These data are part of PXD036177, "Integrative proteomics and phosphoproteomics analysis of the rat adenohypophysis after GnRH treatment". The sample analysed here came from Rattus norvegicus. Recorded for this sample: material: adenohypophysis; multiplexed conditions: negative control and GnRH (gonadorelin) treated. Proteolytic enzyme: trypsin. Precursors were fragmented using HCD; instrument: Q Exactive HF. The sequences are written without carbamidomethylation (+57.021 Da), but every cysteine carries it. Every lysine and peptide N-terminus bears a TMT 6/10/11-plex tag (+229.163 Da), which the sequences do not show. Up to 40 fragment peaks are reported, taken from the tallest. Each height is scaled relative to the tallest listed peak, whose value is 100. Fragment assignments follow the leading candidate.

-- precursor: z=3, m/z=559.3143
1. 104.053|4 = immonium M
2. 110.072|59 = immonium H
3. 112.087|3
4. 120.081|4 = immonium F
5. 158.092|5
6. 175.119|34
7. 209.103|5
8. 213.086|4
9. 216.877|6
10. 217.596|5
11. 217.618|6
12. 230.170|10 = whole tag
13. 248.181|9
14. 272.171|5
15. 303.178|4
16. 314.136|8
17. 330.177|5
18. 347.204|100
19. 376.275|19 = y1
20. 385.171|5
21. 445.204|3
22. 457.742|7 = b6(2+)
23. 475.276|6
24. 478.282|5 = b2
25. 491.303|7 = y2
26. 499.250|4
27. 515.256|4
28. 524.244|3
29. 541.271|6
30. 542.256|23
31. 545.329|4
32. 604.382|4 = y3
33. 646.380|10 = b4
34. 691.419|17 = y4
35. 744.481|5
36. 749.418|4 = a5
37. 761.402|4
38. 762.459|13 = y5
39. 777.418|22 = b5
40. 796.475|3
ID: FTPAMHASLDK (secure)
PTMs: only the fixed ones
Chemical formula: C70[13C]8H124N16[15N]2O20S
Calculated mass: 1674.9169 Da
Precursor mass error: +2.5 ppm
Share of listed intensity explained: 41%
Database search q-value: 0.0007
Neutral mass: 1674.921 Da
Order not fixed by the main ion series: F1-T2, P3-A4